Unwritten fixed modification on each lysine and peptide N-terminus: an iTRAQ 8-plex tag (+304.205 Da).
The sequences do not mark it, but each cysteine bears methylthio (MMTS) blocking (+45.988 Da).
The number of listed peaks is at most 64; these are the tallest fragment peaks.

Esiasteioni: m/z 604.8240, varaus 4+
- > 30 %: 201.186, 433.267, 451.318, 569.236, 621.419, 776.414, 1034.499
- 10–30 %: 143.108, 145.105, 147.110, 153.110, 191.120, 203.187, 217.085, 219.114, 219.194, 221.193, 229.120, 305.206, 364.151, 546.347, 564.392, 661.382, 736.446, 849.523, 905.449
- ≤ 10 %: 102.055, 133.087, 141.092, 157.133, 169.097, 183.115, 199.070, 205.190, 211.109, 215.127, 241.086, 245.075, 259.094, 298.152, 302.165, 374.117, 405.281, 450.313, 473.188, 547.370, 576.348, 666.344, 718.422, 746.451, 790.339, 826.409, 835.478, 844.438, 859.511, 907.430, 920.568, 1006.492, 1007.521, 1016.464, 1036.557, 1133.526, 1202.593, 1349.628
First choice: QLDDEEVSEFALDGLK
Probability: 0.99
Other possibilities: nothing close
Modifications: only the fixed ones
Elemental formula: C92[13C]14H170N24[15N]2O37
Theoretical neutral mass: 2415.2631 Da
Matched intensity: 53%
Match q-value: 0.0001
Protein: Stalled ribosome sensor GCN1 (GCN1, Q92616)
Organism: Homo sapiens
Order not shown by the fragments: V7-E9
Annotated peaks:
ion	m/z
y1+	451.318
y2+	564.392
y3+	621.419
y4+	736.446
y5+	849.523
y6+	920.568
b1+	433.267
b2+	546.347
b3+	661.382
b4+	776.414
b5+	905.449
b6+	1034.499
b9+	1349.628
y2-NH3+	547.370
b6-H2O+	1016.464
b8-H2O+	1202.593
a1+	405.281
a6+	1006.492
int(FA)	219.114
int(DE)	245.075
int(SEF)	364.151
int(DEE)	374.117
int(LDDE)	473.188
imm. E	102.055

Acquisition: Species of origin: Homo sapiens. Conditions of this sample: strain: Calu-3; material: cells. The sample was digested using trypsin. Measured on TripleTOF 5600.